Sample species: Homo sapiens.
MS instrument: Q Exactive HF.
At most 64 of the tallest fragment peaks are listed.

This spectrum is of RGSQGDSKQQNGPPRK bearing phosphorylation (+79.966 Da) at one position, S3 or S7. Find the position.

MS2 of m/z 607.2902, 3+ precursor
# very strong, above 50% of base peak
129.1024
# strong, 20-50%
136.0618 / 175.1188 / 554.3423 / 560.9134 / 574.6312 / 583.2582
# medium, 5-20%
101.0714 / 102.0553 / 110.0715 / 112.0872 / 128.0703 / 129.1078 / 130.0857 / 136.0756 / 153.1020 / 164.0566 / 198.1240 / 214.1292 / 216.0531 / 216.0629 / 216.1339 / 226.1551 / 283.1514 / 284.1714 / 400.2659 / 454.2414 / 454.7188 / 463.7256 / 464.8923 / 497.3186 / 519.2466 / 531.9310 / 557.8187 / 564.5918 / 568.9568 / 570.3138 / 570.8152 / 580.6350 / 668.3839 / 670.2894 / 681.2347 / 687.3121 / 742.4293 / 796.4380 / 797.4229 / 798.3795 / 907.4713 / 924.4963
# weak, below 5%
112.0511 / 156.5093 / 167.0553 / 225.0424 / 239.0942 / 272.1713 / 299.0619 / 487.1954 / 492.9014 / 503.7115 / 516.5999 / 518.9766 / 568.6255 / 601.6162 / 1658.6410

With the modification at S3, the peptide reads RGS(ph)QGDSKQQNGPPRK. On the basis of y10++ at 570.3138 and b6 at 681.2347, the site that fits is S3, not S7.

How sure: near certain
Peak annotations:
101.0714,imm(Q)
112.0872,imm(R-NH3)
129.1024,y1-H2O
130.0857,y1-NH3
214.1292,b2
283.1514,b3-H3PO4
400.2659,y3
454.2414,y8-NH3++
463.7256,b9-H3PO4++
497.3186,y4
503.7115,b9-H2O++
554.3423,y5
570.3138,y10++
570.8152,y10++ M+1
574.6312,parent-H3PO4+++
583.2582,b6-H3PO4
601.6162,parent-NH3+++
668.3839,y6
670.2894,b7-H3PO4
681.2347,b6
796.4380,y7
798.3795,b8-H3PO4
907.4713,y8-NH3
924.4963,y8